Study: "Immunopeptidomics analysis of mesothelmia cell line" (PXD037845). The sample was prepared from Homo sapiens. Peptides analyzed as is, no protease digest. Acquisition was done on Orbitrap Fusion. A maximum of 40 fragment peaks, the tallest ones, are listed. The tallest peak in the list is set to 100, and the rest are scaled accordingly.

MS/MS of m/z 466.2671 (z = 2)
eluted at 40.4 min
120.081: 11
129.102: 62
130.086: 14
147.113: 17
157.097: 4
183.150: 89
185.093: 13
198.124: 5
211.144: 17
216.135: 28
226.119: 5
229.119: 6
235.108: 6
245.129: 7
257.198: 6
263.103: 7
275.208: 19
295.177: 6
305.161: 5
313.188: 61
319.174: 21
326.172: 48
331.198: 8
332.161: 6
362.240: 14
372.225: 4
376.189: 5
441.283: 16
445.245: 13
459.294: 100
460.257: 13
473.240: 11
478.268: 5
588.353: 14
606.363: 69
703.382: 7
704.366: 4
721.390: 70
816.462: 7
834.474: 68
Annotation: {"y1": 147.113, "y2": 275.208, "y3": 362.240, "y4": 459.294, "y5": 606.363, "y6": 721.390, "y7": 834.474, "b2": 211.144, "b3": 326.172, "b4": 473.240, "y1-H2O": 129.102, "y1-NH3": 130.086, "y2-H2O": 257.198, "y4-H2O": 441.283, "y5-H2O": 588.353, "y6-H2O": 703.382, "y6-NH3": 704.366, "y7-H2O": 816.462, "a2": 183.150, "a4": 445.245, "internal-PS-CO": 157.097, "internal-PS": 185.093, "internal-SK-H2O": 198.124, "internal-SK": 216.135, "internal-LD": 229.119, "internal-DF-CO": 235.108, "internal-FP": 245.129, "internal-DF": 263.103, "internal-PSK-H2O": 295.177, "internal-PSK": 313.188, "internal-FPS": 332.161, "internal-LDF": 376.189, "internal-FPSK": 460.257, "imm F": 120.081}
Hits: {"PLDFPSKK": "confident, 99%"}
Chemical formula: C44H70N10O12 | Calculated mass: 930.5175 Da | Precursor error: +2.3 ppm | Share of listed intensity explained: 95% | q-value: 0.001 | Source protein: Splicing factor 1 (SF1, Q15637) | Protein positions: 9-16 | Taxon: Homo sapiens | Observed mass: 930.520 Da | Residues the ladder does not order: none